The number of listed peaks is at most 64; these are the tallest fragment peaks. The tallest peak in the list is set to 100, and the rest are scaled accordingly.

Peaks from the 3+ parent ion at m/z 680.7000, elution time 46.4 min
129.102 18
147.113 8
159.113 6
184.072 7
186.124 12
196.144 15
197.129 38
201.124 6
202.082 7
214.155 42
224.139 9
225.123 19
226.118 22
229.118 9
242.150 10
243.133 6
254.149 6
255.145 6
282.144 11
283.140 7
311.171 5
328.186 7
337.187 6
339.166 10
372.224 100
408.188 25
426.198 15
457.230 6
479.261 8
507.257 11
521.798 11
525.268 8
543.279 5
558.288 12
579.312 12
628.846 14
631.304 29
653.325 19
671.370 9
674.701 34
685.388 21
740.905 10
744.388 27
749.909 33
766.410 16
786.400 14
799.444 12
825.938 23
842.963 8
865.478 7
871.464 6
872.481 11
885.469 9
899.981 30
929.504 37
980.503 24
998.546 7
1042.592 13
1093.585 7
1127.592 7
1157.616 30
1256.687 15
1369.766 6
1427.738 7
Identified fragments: 744.39 -> y(7); 872.48 -> y(8); 929.50 -> y(9); 1042.59 -> y(10); 521.80 -> y(10)++; 1157.62 -> y(11); 579.31 -> y(11)++; 1256.69 -> y(12); 628.85 -> y(12)++; 1369.77 -> y(13); 685.39 -> y(13)++; 749.91 -> y(14)++; 799.44 -> y(15)++; 842.96 -> y(16)++; 871.46 -> y(17)++; 899.98 -> y(18)++; 242.15 -> b(2); 740.91 -> y(14)-H2O++; 224.14 -> b(2)-H2O; 225.12 -> b(2)-NH3; 282.14 -> b(3)-NH3; 339.17 -> b(4)-NH3; 426.20 -> b(5)-NH3; 525.27 -> b(6)-NH3; 653.33 -> b(7)-H2O; 766.41 -> b(8)-H2O; 865.48 -> b(9)-H2O; 980.50 -> b(10)-H2O; 1093.59 -> b(11)-H2O; 214.16 -> a(2); 674.70 -> parent-H2O+++; 184.07 -> int(GGS-H2O); 186.12 -> int(GK); 201.12 -> int(VE-CO); 202.08 -> int(GGS); 229.12 -> int(VE); 243.13 -> int(EL); 328.19 -> int(LVD); 457.23 -> int(ELVD)
Best match: QLGGSVELVDIGKQKLPDGS
Posterior probability: 0.90
PTMs: none | Monoisotopic mass: 2039.0899 Da | Mass error: -5.7 ppm | Bond coverage: 12 of 19 | Taxon: Homo sapiens | Neutral mass: 2039.078 Da | Residues the ladder does not order: Q1-L2, Q14-S20

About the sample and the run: This sample is of Homo sapiens origin. Fragment ions were generated by HCD.